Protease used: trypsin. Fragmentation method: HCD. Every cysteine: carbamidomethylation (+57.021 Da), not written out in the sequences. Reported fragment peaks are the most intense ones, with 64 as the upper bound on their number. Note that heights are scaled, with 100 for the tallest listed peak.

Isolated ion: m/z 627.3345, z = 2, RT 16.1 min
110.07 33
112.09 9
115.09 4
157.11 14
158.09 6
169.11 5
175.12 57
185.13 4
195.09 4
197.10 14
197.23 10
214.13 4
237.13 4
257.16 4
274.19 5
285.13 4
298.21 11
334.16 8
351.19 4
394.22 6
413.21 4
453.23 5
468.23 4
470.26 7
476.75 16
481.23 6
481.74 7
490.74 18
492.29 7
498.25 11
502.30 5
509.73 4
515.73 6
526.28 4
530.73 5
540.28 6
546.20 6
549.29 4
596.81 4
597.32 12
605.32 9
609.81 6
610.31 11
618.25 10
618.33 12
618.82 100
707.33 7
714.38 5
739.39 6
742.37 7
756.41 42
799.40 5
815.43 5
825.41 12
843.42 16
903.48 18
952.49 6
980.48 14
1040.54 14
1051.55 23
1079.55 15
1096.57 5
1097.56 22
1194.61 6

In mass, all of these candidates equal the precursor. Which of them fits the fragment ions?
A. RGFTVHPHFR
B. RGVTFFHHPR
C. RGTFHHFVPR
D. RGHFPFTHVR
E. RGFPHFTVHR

D, which is RGHFPFTHVR.

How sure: 0.99
Peak assignments:
y1 175.12
y2 274.19
y6 756.41
y7 903.48
y8 1040.54
y9 1097.56
y9 2+ 549.29
b2 214.13
b3 351.19
b4 498.25
b6 742.37
b7 843.42
b8 980.48
b8 2+ 490.74
b9 1079.55
b9 2+ 540.28
y1-H2O 157.11
y1-NH3 158.09
y2-NH3 257.16
y3-NH3 394.22
y6-NH3 739.39
b2-NH3 197.10
b3-NH3 334.16
b4-NH3 481.23
b7-H2O 825.41
b7-H2O 2+ 413.21
b8-H2O 2+ 481.74
a4 470.26
a6 714.38
a7 815.43
a8 952.49
a9 1051.55
p-H2O 2+ 618.33
p-NH3 2+ 618.82
int(GH) 195.09
int(HV) 237.13
int(HF) 285.13
H immonium 110.07
R-NH3 immonium 112.09